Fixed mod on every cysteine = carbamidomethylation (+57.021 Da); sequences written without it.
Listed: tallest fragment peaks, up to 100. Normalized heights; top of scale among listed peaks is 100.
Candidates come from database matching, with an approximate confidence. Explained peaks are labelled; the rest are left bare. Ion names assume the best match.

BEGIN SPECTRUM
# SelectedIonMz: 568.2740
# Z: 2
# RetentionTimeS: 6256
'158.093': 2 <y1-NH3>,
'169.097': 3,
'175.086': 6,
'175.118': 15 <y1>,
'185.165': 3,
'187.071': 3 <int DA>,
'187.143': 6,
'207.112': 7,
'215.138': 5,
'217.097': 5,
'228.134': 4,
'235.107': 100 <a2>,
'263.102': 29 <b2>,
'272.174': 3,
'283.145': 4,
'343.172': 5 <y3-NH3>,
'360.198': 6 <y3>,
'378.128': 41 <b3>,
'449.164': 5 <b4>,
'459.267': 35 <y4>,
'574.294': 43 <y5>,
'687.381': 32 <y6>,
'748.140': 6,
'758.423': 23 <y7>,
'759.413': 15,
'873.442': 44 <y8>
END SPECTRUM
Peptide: DFDALDVANR, 0.99
Mods: none | Calculated mass: 1134.5306 Da | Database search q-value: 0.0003 | Measured neutral mass: 1134.533 Da

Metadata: Sample details: organism: marine phytoplankton community (marine metagenome); material: seawater particulate biomass on GFF filter; setting: coastal Antarctic surface ocean, shipboard incubation; treatment: unamended control. Digestion: trypsin. Spectra were acquired on Orbitrap Fusion.